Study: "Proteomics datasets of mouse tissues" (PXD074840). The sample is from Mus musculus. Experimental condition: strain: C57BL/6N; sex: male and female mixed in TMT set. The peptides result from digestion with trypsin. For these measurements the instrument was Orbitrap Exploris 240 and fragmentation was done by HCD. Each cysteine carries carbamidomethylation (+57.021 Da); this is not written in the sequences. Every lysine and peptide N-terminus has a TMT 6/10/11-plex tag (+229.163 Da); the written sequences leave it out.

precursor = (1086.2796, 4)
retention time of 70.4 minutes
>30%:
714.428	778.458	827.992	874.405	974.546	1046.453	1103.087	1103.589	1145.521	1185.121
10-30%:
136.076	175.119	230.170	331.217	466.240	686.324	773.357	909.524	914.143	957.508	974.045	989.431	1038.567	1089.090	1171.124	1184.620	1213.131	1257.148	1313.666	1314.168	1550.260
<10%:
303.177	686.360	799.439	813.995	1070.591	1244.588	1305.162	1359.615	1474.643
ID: TPEELSAIKQVYEEEYGSNLEDDVVGDTSGYYQR
Assignment confidence: 0.99
Other candidates: -
Mods: only the fixed ones; Molecular formula: C184[13C]8H291N43[15N]2O69; Intensity explained: 93%; Bond coverage: 27 of 33; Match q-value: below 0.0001; Protein: Annexin A5 (Anxa5, P48036); Protein's organism: Mus musculus; Precursor neutral mass: 4341.089 Da
Annotated peaks: y1+ 175.12, y2+ 303.18, y3+ 466.24, y5+ 686.32, y6+ 773.36, y7+ 874.41, y8+ 989.43, y9+ 1046.45, y10+ 1145.52, y11+ 1244.59, y12+ 1359.62, y13+ 1474.64, b1+ 331.22, b4+ 686.36, b5+ 799.44, b7+ 957.51, b8+ 1070.59, b9++ 714.43, b10++ 778.46, b11++ 827.99, b12++ 909.52, b13++ 974.05, b14++ 1038.57, b15++ 1103.09, b16++ 1184.62, b17++ 1213.13, b19++ 1313.67, b19-NH3++ 1305.16, immonium Y 136.08, tag ion 230.17, b13++ iso1 974.55, b15++ iso1 1103.59, b16++ iso1 1185.12, b19++ iso1 1314.17